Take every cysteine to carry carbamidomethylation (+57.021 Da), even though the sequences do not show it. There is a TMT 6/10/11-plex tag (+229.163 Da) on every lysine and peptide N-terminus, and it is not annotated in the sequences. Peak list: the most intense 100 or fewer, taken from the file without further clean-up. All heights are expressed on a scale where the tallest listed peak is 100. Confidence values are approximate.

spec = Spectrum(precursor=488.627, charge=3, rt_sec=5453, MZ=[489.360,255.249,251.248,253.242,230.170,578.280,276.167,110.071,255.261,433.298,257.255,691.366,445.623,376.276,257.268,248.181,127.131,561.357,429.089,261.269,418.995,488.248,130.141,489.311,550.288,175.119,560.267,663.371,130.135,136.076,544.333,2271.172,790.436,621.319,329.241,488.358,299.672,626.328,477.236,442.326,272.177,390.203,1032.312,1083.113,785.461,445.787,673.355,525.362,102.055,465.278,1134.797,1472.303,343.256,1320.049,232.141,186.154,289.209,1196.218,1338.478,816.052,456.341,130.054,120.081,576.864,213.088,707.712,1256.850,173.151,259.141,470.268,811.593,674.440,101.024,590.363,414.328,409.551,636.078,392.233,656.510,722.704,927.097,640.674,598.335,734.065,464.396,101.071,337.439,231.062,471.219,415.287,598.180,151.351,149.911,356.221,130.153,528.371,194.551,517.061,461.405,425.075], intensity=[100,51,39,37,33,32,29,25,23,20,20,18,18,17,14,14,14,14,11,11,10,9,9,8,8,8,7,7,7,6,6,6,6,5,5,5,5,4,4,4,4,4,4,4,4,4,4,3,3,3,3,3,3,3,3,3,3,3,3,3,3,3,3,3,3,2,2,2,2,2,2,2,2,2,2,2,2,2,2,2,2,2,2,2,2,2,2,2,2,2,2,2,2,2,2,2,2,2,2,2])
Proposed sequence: CSTIVLQGK (moderate); else CSTIVIQGK (very weak)
I/L variants: identical fragment masses.
Precursor neutral mass: 1462.859 Da
Labelled peaks (top candidate): Imm-Q = 101.071, tag reporter = 127.131, tag reporter = 130.135, tag reporter = 130.141, whole tag = 230.170, y1 = 376.276, b1 = 390.203, y2-H2O = 415.287, y2 = 433.298, b2 = 477.236, y3-NH3 = 544.333, a3 = 550.288, b3-H2O = 560.267, y3 = 561.357, b3 = 578.280, a4 = 663.371, b4-H2O = 673.355, y4 = 674.440, b4 = 691.366, b5 = 790.436

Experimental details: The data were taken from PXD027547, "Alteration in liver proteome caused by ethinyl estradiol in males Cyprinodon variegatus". Sample from Cyprinodon variegatus. Sample conditions: run type: fraction series; material: liver; sex: male; TMT mix: 5 ethinyl estradiol 100 ng/L pools and 5 solvent control (DMSO) pools; time: 7 days exposure. Digest: trypsin. The data come from LTQ Orbitrap Elite.